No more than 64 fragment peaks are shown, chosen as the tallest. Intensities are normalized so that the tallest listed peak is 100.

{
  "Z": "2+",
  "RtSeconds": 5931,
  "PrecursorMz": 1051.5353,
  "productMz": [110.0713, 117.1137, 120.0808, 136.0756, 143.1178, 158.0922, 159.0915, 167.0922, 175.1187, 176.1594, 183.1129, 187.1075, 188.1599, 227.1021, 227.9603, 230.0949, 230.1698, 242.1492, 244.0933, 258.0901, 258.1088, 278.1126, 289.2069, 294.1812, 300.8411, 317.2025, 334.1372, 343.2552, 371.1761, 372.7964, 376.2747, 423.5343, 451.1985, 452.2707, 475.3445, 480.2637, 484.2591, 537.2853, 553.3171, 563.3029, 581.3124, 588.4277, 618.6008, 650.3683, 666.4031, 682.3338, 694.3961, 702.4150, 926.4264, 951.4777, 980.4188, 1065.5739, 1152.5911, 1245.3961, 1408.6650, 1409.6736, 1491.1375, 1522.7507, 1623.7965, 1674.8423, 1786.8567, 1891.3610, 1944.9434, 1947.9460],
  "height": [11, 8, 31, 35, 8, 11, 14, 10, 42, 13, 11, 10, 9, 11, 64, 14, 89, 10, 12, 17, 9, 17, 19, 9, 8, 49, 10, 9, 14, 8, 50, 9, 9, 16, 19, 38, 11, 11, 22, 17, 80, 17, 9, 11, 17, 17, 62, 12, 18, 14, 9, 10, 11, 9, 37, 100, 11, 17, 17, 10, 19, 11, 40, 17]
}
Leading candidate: (+229.16)-SYTLPC(+57.02)LINEMVYNR [99%]
Chemical formula: C90[13C]4H149N22[15N]O27S2; Theoretical neutral mass: 2101.0539 Da; Precursor error: +1.0 ppm; Explained intensity: 43%; Bonds covered: 7 of 14
Assigned peaks: 230.1698 is whole tag; 581.3124 is b3; 694.3961 is b4; 317.2025 is b1; 175.1187 is y1; 480.2637 is b2; 1408.6650 is y11; 136.0756 is immonium Y; 553.3171 is a3; 289.2069 is a1; 682.3338 is y5; 563.3029 is b3-H2O; 666.4031 is a4; 452.2707 is a2; 951.4777 is b6; 371.1761 is internal LPC(+57.02); 484.2591 is internal LPC(+57.02)L; 158.0922 is y1-NH3

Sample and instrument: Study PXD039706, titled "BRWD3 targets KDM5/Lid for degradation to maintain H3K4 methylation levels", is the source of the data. Sample from Drosophila melanogaster. Conditions of this sample: material: embryos; time: 18-24 h after egg laying; extract: anti-HA immunoprecipitation; mixed conditions: BRWD3-HA IP and Oregon-R control IP, 3 replicates each. The enzyme used for digestion was trypsin. Spectra from Orbitrap Fusion, fragmentation method HCD.